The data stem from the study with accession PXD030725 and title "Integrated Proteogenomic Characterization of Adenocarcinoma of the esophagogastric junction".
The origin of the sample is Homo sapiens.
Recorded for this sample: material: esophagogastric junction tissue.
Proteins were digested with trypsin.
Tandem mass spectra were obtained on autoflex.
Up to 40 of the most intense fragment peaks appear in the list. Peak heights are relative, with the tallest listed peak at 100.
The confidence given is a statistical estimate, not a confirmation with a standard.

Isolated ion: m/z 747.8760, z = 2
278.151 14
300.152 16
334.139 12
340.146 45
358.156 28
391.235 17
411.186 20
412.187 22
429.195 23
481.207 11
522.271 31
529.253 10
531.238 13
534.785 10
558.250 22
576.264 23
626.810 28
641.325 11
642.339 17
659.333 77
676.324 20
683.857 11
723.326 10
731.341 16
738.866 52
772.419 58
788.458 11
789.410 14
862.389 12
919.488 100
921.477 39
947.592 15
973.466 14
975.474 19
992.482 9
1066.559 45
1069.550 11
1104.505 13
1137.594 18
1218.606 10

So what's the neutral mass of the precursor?
1493.737 Da = 2 × (m/z − 1.00728).

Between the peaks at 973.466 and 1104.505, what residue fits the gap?
With a residue mass of 131.040, methionine (M) matches the gap of 131.039.

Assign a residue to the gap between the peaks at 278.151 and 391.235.
The interval measures 113.084 and matches leucine or isoleucine (L/I), residue mass 113.084.

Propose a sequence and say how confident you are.
ELDAFFLHMLMK
Posterior probability: 0.99

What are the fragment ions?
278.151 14 y2
300.152 16 internal-LDA
334.139 12 internal-DAF
340.146 45 b3-H2O
358.156 28 b3
391.235 17 y3
411.186 20 b4-H2O
412.187 22 unknown
429.195 23 b4
481.207 11 internal-DAFF
522.271 31 y4
529.253 10 internal-FLHM
531.238 13 unknown
534.785 10 unknown
558.250 22 b5-H2O
576.264 23 b5
626.810 28 y10^2
641.325 11 unknown
642.339 17 unknown
659.333 77 y5
676.324 20 unknown
683.857 11 unknown
723.326 10 b6
731.341 16 unknown
738.866 52 parent-H2O^2
772.419 58 y6
788.458 11 unknown
789.410 14 unknown
862.389 12 unknown
919.488 100 y7
921.477 39 unknown
947.592 15 unknown
973.466 14 b8
975.474 19 unknown
992.482 9 unknown
1066.559 45 y8
1069.550 11 unknown
1104.505 13 b9
1137.594 18 y9
1218.606 10 unknown